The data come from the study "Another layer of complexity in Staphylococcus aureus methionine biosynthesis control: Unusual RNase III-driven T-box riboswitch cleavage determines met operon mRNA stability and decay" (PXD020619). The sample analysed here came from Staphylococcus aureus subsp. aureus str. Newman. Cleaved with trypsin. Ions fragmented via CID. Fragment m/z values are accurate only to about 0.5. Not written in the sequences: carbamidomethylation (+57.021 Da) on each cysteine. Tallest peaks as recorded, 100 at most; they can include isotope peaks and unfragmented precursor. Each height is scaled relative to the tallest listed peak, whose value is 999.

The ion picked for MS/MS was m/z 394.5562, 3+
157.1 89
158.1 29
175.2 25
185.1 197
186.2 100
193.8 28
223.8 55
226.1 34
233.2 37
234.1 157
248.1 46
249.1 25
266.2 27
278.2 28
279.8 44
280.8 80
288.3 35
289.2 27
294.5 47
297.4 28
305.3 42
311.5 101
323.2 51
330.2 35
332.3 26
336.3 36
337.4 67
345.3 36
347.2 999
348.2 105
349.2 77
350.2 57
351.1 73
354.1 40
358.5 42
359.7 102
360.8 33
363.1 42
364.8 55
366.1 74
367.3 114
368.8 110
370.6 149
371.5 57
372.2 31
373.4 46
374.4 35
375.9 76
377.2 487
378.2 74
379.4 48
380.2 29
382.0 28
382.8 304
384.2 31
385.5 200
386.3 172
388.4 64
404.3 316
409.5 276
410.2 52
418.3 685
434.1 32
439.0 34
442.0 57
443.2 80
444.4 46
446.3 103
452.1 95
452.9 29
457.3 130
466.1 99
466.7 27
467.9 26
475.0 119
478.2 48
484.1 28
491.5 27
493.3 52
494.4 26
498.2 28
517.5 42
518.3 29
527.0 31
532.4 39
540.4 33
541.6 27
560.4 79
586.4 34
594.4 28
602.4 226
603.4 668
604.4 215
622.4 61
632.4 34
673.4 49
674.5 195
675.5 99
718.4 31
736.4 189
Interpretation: EHIIENVISK - high, 99%
Chemical formula: C52H88N14O17
Calculated monoisotopic mass: 1180.6452 Da
Precursor mass error: +1.3 ppm
Share of listed intensity explained: 29%
Cleavages seen: 5 of 9
From protein: Uncharacterized protein (NWMN_0717, A0A0H3KF48)
Location: 11-20
Protein's organism: Staphylococcus aureus
Stretches of unproven order: E1-I4, S9-K10
Peak annotations: 347.2 y3, 418.3 b7++, 736.4 b6, 234.1 y2, 475.0 b8++, 368.8 b6++, 446.3 y4, 359.7 b6-H2O++, 311.5 b5++, 280.8 y5++, 560.4 y5, 622.4 b5, 493.3 b4